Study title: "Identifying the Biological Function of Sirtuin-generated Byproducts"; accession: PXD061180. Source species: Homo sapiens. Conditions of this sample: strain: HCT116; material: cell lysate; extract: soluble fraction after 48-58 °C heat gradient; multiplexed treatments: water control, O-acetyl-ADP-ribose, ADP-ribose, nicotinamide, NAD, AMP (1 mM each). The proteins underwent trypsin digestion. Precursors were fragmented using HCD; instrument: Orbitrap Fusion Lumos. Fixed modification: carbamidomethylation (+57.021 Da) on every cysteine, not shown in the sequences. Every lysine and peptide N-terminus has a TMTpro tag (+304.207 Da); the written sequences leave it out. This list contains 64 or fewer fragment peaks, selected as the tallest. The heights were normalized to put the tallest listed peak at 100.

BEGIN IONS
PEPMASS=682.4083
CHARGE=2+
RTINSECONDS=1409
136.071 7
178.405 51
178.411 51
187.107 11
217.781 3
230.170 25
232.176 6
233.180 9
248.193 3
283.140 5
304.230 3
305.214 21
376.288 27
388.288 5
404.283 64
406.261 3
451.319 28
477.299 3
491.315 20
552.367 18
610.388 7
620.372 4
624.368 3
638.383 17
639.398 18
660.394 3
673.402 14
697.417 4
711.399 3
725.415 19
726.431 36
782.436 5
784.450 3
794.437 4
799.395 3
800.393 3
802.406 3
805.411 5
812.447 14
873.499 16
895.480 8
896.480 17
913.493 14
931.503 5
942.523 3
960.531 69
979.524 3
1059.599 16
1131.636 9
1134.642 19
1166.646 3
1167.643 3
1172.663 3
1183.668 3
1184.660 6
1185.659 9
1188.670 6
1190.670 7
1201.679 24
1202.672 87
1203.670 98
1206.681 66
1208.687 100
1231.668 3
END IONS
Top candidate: VSFSSTK
Chance of being right: 99%
Not ruled out: none in contention
Modifications: only the fixed ones
Monoisotopic mass: 1362.8004 Da
Share of listed intensity explained: 38%
Protein match: Protein AHNAK2 (AHNAK2, Q8IVF2)
Protein positions: 4709-4715
Measured neutral mass: 1362.802 Da
Labelled peaks: 960.531 is y6, 404.283 is b1, 726.431 is y4, 451.319 is y1, 376.288 is a1, 305.214 is intact tag, 491.315 is b2, 725.415 is b4, 639.398 is y3, 552.367 is y2, 638.383 is b3, 873.499 is y5, 673.402 is prec-H2O++, 913.493 is b6, 812.447 is b5, 895.480 is b6-H2O, 610.388 is a3, 794.437 is b5-H2O, 620.372 is b3-H2O, 697.417 is a4, 784.450 is a5, 942.523 is y6-H2O